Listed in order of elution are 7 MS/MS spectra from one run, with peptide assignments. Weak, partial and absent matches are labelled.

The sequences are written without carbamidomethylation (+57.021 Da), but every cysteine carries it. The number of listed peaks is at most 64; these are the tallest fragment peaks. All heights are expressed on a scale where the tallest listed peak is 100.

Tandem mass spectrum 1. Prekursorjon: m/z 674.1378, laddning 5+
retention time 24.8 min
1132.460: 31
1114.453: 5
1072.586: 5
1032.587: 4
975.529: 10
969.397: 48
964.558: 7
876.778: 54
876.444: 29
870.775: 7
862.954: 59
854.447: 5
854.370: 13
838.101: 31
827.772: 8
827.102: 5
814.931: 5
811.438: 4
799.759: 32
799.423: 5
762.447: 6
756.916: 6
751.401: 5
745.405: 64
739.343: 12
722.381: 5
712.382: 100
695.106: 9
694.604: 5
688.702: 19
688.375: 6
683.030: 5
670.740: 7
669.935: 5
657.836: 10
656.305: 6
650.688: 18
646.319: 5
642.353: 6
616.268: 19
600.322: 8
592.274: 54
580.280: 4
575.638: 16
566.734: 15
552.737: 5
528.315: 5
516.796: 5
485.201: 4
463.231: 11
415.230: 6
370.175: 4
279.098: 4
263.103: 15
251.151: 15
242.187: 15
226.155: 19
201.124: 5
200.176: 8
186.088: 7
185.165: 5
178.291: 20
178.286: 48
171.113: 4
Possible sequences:
1. HLPDEFDDYVANPKPN(deam)GYQSIHTVVLGPGGK via the M+1 peak | 90%
Elemental formula: C152H225N39O48
Explained intensity: 76%
Measured neutral mass: 3365.653 Da (M+1 peak)
What each peak is: 171.11 internal VA, 186.09 internal AN, 201.12 internal SI, 226.16 internal PK, 251.15 b2, 263.10 internal FD, 279.10 internal DY, 370.18 b6²⁺, 415.23 y5, 463.23 b4, 485.20 b8²⁺, 528.32 y6, 566.73 b9²⁺, 575.64 y17³⁺, 580.28 b15³⁺, 592.27 b5, 616.27 b10²⁺, 650.69 y19³⁺, 688.70 y20³⁺, 712.38 y21³⁺, 739.34 b6, 745.41 y22³⁺, 756.92 y15²⁺, 799.76 y23³⁺, 838.10 y24³⁺, 854.37 b7, 854.45 y17-NH3²⁺, 862.95 y17²⁺, 876.44 y25³⁺, 876.78 y25³⁺+i, 964.56 y10, 969.40 b8, 975.53 y19²⁺, 1114.45 b9-H2O, 1132.46 b9

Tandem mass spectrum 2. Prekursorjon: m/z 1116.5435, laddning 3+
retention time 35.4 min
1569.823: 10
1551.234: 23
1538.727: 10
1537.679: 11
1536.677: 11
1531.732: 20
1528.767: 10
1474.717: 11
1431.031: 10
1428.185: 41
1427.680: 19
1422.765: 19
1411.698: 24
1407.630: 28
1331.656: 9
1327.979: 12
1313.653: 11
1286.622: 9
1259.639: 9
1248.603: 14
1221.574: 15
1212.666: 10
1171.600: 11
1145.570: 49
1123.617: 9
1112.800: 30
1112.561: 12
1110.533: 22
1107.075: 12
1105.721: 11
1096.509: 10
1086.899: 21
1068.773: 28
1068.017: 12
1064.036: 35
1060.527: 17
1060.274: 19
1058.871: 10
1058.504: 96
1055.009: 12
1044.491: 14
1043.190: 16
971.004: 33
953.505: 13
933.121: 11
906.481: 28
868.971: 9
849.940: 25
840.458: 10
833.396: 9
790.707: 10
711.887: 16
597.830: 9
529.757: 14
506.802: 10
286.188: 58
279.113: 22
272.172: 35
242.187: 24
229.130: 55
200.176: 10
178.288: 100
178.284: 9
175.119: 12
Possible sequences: unidentified
Measured neutral mass: 3346.609 Da

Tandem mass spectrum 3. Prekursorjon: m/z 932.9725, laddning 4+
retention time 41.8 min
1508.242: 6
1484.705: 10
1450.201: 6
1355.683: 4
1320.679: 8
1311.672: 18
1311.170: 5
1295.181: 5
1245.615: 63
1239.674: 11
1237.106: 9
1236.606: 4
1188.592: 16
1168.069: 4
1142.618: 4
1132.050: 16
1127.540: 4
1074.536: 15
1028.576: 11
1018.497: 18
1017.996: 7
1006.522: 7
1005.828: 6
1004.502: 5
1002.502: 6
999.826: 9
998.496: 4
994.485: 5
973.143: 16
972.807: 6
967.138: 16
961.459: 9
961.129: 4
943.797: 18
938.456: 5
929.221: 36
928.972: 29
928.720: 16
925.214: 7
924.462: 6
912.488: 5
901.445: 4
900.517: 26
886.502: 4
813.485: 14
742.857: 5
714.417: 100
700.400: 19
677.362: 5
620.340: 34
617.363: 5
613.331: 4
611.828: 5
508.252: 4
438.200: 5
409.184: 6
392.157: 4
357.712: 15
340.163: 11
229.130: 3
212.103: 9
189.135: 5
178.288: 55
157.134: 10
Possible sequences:
1. GVSFEIEHVEKDNPPQDLIDLNPNQSVPTLVDR(me) | 60%
2. GVSFEIEHVEKDNPPQDLIDLNPNQSVPTLVD(me)R | 30%
Measured neutral mass: 3727.861 Da
What each peak is for the first candidate: 189.14 y1, 212.10 internal NP, 340.16 internal PNQ, 357.71 y6²⁺, 438.20 internal PPQD, 611.83 y11-NH3²⁺, 617.36 y5, 620.34 y11²⁺, 677.36 y12²⁺, 714.42 y6, 742.86 b13²⁺, 813.49 y7, 900.52 y8, 928.72 precursor-NH3⁴⁺, 928.97 precursor-NH3⁴⁺+i, 929.22 precursor-NH3⁴⁺+2i, 943.80 b25³⁺, 961.46 b17²⁺, 972.81 b26³⁺, 973.14 b26³⁺+i, 998.50 b9, 1005.83 b27³⁺, 1018.00 b18²⁺, 1028.58 y9, 1074.54 b19²⁺, 1127.54 b10, 1132.05 b20²⁺, 1142.62 y10, 1188.59 b21²⁺, 1236.61 b22-H2O²⁺, 1237.11 b22-NH3²⁺, 1239.67 y11, 1245.62 b22²⁺, 1450.20 b26-NH3²⁺, 1484.71 b13, 1508.24 b27²⁺

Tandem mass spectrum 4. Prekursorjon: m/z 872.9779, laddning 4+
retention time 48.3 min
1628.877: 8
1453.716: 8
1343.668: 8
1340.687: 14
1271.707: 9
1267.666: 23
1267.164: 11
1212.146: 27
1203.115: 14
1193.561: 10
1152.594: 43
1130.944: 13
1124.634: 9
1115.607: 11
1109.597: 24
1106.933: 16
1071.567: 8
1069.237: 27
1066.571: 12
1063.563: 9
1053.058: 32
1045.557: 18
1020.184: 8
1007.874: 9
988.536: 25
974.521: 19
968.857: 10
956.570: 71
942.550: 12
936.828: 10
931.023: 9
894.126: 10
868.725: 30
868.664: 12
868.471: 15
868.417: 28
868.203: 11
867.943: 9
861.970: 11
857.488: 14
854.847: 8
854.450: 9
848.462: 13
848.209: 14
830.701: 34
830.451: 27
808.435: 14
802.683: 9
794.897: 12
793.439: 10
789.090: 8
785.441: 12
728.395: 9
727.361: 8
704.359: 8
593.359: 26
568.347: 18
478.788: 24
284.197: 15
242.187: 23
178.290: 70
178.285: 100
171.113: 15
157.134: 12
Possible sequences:
1. VAIANVLKEEGFIEDFKVEGDTKPE(me)LELTLK | 40%
2. VAIANVLKEEGFIEDFKVEGDTKPELE(me)LTLK | 40%
Measured neutral mass: 3487.882 Da
What each peak is for the first candidate: 171.11 b2, 242.19 y2-H2O, 284.20 b3, 478.79 y8²⁺, 568.35 b6, 593.36 y10²⁺, 789.09 y20³⁺, 793.44 y14²⁺, 830.45 y29⁴⁺, 830.70 y29⁴⁺+i, 848.21 y30⁴⁺, 848.46 y30⁴⁺+i, 857.49 y15²⁺, 868.47 precursor-H2O⁴⁺, 868.73 precursor-NH3⁴⁺, 894.13 y23³⁺, 931.02 y16²⁺, 936.83 y24³⁺, 956.57 y8, 974.52 y25³⁺, 988.54 y17²⁺, 1045.56 y27³⁺, 1053.06 y18²⁺, 1066.57 b19²⁺, 1069.24 y28³⁺, 1106.93 y29³⁺, 1109.60 y19²⁺, 1124.63 b11, 1152.59 b21²⁺, 1203.12 b22²⁺, 1267.16 b23²⁺, 1267.67 b23²⁺+i, 1271.71 b12, 1340.69 y23²⁺

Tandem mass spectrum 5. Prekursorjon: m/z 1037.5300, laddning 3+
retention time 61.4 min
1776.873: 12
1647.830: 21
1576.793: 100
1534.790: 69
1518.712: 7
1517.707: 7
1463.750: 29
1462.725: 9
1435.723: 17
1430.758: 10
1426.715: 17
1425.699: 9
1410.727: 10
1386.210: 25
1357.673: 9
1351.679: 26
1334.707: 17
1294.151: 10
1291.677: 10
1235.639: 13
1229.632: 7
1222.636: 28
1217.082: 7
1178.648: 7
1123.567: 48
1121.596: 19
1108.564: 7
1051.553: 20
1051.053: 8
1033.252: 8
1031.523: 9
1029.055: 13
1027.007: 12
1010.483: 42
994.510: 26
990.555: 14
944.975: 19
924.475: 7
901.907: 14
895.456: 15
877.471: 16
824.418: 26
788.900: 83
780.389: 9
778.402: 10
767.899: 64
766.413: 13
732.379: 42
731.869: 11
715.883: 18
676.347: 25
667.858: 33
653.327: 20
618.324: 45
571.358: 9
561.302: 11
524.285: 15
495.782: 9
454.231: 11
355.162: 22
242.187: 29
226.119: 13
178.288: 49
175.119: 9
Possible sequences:
1. LHK(fo)AHYVLMNVEAPQEVIDELETTFR | 80%
Measured neutral mass: 3109.568 Da
What each peak is: 175.12 y1, 226.12 internal PQ, 355.16 internal PQE, 454.23 internal PQEV, 495.78 b8²⁺, 524.29 y4, 561.30 b9²⁺, 618.32 b10²⁺, 653.33 y5, 667.86 b11²⁺, 676.35 y11²⁺, 732.38 b12²⁺, 766.41 y6, 767.90 b13²⁺, 778.40 b6, 780.39 y13-NH3²⁺, 788.90 y13²⁺, 824.42 y14²⁺, 877.47 b7, 895.46 y7, 944.98 b16²⁺, 990.56 b8, 994.51 b17²⁺, 1010.48 y8, 1031.52 precursor-H2O³⁺, 1051.05 b18²⁺, 1108.56 b19²⁺, 1121.60 b9, 1123.57 y9, 1222.64 y10, 1229.63 b21²⁺, 1235.64 b10, 1294.15 b22²⁺, 1334.71 b11, 1351.68 y11, 1463.75 b12, 1534.79 b13, 1576.79 y13, 1647.83 y14, 1776.87 y15

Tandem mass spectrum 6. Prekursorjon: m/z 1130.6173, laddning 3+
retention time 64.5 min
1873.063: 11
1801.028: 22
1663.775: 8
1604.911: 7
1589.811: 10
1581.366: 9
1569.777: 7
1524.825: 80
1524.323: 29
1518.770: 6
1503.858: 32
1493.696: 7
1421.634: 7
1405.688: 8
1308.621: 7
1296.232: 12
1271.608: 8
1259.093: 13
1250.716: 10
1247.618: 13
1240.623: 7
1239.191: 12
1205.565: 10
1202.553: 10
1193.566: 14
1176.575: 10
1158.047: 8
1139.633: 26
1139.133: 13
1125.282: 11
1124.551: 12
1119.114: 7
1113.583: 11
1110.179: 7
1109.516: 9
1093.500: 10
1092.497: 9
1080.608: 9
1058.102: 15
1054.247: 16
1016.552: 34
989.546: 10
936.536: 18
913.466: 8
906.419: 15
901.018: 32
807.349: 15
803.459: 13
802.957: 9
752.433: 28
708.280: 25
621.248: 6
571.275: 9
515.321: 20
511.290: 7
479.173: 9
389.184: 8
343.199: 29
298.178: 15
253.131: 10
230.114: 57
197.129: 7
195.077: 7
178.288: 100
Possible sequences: unknown
Measured neutral mass: 3388.830 Da

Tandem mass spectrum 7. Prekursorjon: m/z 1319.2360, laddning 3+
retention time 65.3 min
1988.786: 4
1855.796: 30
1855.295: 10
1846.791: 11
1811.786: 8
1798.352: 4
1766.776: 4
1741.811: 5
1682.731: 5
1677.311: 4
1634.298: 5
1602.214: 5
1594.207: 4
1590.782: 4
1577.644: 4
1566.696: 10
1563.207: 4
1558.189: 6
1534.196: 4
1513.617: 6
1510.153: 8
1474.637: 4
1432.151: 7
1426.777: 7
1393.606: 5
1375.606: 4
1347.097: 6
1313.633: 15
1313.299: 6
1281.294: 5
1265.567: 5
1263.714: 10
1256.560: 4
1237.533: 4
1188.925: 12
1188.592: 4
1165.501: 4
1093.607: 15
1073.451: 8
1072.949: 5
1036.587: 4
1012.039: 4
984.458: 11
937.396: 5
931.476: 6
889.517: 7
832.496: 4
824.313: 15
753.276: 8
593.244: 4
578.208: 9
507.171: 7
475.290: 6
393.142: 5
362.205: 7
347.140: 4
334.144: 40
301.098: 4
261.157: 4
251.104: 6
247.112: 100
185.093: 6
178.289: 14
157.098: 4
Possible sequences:
1. VSIDTSSLQYENDDLMRPDFNNDDYAIACCVSPM | 90%
Elemental formula: C165H251N43O62S4
Explained intensity: 56%
Measured neutral mass: 3954.686 Da
Peptide ends: one end was not made by the enzyme
What each peak is: 157.10 internal SP-CO, 185.09 internal SP, 247.11 y2, 334.14 y3, 347.14 internal CVS, 507.17 internal CCVS, 593.24 y5, 753.28 y6, 824.31 y7, 931.48 b9, 937.40 y8, 984.46 b17²⁺, 1072.95 y18²⁺, 1073.45 y18²⁺+i, 1474.64 b25²⁺, 1510.15 b26²⁺, 1558.19 b27-NH3²⁺, 1566.70 b27²⁺, 1602.21 b28²⁺, 1846.79 b32-NH3²⁺, 1855.30 b32²⁺, 1855.80 b32²⁺+i, 1988.79 y17

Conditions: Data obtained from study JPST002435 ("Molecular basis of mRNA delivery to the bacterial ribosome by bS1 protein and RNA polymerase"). The sample originates from Escherichia coli. The sample: fraction: peptide SEC fraction 6. The protein sample was treated with trypsin for digestion. Mass spectrometer: Orbitrap Fusion Lumos. Fragmentation method: HCD.